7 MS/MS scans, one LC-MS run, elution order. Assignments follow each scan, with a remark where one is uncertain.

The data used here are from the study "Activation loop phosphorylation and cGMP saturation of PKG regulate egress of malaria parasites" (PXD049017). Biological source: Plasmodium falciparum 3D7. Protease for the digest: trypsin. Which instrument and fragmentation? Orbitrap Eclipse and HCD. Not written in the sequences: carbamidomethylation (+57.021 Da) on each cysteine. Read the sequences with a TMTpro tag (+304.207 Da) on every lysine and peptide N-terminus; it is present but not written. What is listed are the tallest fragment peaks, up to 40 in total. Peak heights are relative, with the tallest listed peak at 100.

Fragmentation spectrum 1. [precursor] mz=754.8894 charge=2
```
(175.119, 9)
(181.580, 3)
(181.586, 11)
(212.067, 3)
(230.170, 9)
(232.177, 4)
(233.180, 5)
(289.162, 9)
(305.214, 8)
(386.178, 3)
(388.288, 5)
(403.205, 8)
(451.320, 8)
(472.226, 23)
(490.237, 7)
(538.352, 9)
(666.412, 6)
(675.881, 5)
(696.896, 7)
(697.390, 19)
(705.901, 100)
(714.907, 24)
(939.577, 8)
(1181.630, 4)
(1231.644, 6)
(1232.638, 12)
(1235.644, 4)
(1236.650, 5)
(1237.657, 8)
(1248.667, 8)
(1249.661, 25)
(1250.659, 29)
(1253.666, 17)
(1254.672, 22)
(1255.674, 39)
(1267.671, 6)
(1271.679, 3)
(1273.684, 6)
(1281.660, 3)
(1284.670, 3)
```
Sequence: KSDS(ph)NNR
How sure: possible, 60%
Not ruled out: -
Peak identities: 705.901 precursor-H3PO4^2+, 472.226 y4-H3PO4, 289.162 y2, 175.119 y1, 939.577 b3, 305.214 cleaved tag, 403.205 y3, 386.178 y3-NH3

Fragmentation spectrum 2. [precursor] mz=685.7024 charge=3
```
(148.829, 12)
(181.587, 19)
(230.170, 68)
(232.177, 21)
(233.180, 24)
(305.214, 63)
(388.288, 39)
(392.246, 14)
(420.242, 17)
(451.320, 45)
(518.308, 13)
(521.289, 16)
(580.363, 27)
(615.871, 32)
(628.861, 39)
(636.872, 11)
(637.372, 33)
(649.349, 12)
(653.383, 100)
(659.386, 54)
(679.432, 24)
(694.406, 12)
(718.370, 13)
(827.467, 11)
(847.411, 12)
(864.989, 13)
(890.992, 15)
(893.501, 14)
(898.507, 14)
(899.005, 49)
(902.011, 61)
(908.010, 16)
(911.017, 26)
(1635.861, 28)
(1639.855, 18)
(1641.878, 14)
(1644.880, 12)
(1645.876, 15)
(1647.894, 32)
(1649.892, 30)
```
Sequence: DKNS(ph)VEENK
How sure: possible, 55%
Not ruled out: -
Peak identities: 305.214 cleaved tag, 451.320 y1, 1635.861 y8, 420.242 b1, 392.246 a1, 518.308 b4-H3PO4^2+, 694.406 y3

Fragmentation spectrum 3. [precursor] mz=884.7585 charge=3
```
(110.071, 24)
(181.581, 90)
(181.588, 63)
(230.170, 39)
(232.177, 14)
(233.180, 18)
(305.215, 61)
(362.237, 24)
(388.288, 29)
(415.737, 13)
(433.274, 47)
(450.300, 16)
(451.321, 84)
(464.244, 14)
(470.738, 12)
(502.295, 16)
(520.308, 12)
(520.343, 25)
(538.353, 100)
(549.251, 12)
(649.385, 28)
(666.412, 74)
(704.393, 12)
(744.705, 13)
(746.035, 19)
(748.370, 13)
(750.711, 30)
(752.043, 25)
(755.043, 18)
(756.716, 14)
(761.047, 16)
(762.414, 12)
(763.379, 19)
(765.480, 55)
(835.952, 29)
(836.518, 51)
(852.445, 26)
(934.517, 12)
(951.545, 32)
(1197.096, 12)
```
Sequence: unknown

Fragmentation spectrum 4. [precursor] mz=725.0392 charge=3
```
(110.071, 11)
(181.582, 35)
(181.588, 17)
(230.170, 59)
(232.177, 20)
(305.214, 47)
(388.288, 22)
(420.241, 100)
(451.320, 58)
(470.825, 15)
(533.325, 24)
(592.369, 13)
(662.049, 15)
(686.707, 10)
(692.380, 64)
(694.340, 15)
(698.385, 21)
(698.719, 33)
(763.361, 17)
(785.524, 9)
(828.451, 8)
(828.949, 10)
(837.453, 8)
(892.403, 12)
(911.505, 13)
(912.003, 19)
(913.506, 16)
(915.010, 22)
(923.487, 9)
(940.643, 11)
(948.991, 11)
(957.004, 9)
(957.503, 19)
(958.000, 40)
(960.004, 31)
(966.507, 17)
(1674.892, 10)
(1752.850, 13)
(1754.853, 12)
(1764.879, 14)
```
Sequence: none found

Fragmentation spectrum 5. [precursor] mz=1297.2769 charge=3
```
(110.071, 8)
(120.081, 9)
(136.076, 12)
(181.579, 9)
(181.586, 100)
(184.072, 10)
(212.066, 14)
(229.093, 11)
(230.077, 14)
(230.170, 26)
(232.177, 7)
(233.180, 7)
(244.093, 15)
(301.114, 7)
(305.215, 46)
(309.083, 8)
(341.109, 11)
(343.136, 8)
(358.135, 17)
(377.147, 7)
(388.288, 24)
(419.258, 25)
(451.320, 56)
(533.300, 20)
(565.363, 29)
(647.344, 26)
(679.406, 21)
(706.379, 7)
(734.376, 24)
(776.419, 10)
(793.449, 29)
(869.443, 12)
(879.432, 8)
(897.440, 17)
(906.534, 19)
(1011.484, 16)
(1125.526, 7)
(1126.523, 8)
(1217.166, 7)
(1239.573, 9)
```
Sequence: NNNSYNNNNNNNEENDFLANDQIINNNK
How sure: probable, 90%
Not ruled out: -
Modifications: only the fixed ones | Bond coverage: 13 of 27 | From protein: Asparagine-rich protein (PF3D7_1455700, Q8IKS1)
Peak identities: 451.320 y1, 305.215 cleaved tag, 565.363 y2, 793.449 y4, 647.344 b3, 419.258 b1, 734.376 b4, 679.406 y3, 533.300 b2, 906.534 y5, 897.440 b5, 358.135 NNE internal, 1011.484 b6, 244.093 NE internal, 230.077 ND internal, 869.443 a5, 136.076 imm. Y, 229.093 NN internal, 776.419 y4-NH3, 120.081 imm. F, 1239.573 b8, 879.432 b5-H2O, 1126.523 b7 13C, 343.136 NNN internal, 301.114 AND internal, 1125.526 b7, 706.379 a4, 377.147 NDF internal

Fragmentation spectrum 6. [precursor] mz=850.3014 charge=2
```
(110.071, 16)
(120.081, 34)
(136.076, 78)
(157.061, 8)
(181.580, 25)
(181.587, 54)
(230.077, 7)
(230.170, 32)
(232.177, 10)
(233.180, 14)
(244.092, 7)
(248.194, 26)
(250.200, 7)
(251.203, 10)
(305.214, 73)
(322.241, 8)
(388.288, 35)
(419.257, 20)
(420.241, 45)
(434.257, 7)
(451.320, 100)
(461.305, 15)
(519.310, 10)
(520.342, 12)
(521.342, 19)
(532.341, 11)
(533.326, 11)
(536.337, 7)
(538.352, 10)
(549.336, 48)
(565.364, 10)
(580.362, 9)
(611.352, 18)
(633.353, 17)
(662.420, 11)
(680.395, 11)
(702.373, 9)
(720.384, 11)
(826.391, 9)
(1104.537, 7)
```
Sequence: none found

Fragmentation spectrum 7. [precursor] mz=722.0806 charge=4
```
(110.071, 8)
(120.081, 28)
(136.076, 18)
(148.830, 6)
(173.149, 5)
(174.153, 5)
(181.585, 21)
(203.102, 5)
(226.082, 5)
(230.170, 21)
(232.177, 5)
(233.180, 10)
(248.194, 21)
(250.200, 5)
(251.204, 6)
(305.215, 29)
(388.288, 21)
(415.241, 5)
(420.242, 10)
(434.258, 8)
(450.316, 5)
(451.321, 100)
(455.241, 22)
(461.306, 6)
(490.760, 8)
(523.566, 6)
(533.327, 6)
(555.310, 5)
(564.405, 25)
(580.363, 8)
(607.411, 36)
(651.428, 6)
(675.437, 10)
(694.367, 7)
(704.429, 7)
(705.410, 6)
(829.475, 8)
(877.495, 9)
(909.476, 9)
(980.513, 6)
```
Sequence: unassigned